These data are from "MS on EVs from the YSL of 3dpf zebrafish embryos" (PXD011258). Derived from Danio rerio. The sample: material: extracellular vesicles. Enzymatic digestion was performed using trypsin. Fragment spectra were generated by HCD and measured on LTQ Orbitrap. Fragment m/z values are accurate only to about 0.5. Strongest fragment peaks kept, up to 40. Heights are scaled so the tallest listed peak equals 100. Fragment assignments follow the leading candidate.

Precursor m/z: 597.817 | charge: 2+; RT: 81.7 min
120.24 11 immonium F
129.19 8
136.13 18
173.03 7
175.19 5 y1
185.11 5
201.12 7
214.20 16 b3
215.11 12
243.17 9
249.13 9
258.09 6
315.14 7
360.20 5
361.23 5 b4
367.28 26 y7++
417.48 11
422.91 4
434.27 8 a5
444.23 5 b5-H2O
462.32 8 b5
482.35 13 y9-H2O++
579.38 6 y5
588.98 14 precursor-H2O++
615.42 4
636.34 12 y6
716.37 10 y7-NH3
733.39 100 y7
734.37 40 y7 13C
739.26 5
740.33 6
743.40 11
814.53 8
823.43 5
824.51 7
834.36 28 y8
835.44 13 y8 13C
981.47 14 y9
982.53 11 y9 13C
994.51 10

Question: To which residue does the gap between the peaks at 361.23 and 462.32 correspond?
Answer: Measured gap 101.09 versus residue mass 101.05: a match to threonine (T).

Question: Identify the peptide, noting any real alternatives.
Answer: GGVFTPGSVFAR
Posterior probability: 99%
Close rivals: none close

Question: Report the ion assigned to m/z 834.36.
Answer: You are looking at y8 at m/z 834.36, which corresponds to the last 8 residues (TPGSVFAR), charge 1+.

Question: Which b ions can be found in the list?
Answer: b3, b4 and b5.

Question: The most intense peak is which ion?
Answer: For m/z 733.39, the assignment is y7: the last 7 residues (PGSVFAR), charge 1+.

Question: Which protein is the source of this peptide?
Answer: Saccharopine dehydrogenase-like oxidoreductase (sccpdhb, Q5XJV1), residues 398 to 409.